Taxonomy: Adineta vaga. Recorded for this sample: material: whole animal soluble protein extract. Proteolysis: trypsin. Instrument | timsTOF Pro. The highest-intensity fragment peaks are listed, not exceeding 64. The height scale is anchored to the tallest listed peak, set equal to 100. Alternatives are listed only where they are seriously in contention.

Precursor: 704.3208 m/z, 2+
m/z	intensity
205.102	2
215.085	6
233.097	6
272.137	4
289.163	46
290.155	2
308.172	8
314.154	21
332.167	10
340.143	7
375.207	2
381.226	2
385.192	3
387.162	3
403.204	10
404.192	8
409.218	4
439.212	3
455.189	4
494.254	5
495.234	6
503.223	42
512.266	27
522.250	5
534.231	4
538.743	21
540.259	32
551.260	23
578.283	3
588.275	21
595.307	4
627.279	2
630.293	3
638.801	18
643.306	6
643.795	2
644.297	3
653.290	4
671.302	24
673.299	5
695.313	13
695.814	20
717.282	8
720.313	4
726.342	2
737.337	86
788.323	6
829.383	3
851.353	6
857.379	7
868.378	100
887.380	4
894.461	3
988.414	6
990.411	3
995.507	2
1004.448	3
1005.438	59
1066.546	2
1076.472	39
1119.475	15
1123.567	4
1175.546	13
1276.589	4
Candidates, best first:
* MTVAHMWFDNR [99%]
PTMs: none
Molecular formula: C62H90N18O16S2
Monoisotopic mass: 1406.6224 Da
Precursor mass error: +3.3 ppm
Backbone bonds with an ion: 9 of 10
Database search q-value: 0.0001
What each peak is: y2+ 289.163, y3+ 404.192, y4+ 551.260, y5+ 737.337, y6+ 868.378, y7+ 1005.438, y7++ 503.223, y8+ 1076.472, y8++ 538.743, y9+ 1175.546, y9++ 588.275, y10+ 1276.589, y10++ 638.801, b2+ 233.097, b3+ 332.167, b4+ 403.204, b5+ 540.259, b6+ 671.302, b7+ 857.379, b8+ 1004.448, b9+ 1119.475, y2-NH3+ 272.137, y3-NH3+ 387.162, y4-NH3+ 534.231, y5-NH3+ 720.313, y6-NH3+ 851.353, y7-NH3+ 988.414, y10-NH3++ 630.293, b2-H2O+ 215.085, b3-H2O+ 314.154, b4-H2O+ 385.192, b5-H2O+ 522.250, b6-H2O+ 653.290, a2+ 205.102, a4+ 375.207, a5+ 512.266, a6+ 643.306, a7+ 829.383, prec-H2O++ 695.313, prec-NH3++ 695.814, VAH internal 308.172, AHM internal 340.143, TVAH internal 409.218, VAHM internal 439.212, HMW internal 455.189